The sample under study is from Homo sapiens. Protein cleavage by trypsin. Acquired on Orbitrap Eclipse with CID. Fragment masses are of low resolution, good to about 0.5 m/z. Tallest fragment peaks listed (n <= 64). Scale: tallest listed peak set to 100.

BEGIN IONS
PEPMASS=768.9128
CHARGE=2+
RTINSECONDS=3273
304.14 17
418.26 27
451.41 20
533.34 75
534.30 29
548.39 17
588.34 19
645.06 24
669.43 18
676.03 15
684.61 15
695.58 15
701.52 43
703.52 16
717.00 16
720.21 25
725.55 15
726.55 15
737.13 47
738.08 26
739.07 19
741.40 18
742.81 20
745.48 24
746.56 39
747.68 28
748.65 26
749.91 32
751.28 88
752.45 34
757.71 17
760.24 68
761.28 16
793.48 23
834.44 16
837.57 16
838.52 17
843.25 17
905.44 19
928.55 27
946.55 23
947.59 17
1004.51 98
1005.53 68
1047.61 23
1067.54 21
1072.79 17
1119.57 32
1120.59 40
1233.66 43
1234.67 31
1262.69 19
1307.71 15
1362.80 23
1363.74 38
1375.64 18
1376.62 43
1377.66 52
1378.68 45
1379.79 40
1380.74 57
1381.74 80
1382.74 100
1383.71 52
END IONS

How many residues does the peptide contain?
11 residues long.

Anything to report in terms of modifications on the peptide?
Yes, the peptide has a TMTpro tag on the N-terminus.

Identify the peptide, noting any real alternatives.
(tmtpro)-LDVNSLTGEER
Match probability: 0.99

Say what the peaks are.
304.14 y(2) | 905.44 y(8) | 1004.51 y(9) | 1119.57 y(10) | 418.26 b(1) | 533.34 b(2) | 746.56 b(4) | 946.55 b(6) | 1047.61 b(7) | 1233.66 b(9) | 1362.80 b(10) | 928.55 b(6)-H2O | 760.24 p-H2O(2+) | 534.30 b(2) iso1 | 947.59 b(6) iso1 | 1005.53 y(9) iso1 | 1234.67 b(9) iso1

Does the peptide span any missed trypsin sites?
The peptide contains none.

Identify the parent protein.
Chromodomain-helicase-DNA-binding protein 9 (CHD9, Q3L8U1), residues 2550 to 2560.

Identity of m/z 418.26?
The signal at m/z 418.26 corresponds to b(1), namely the first residue (L), charge 1+.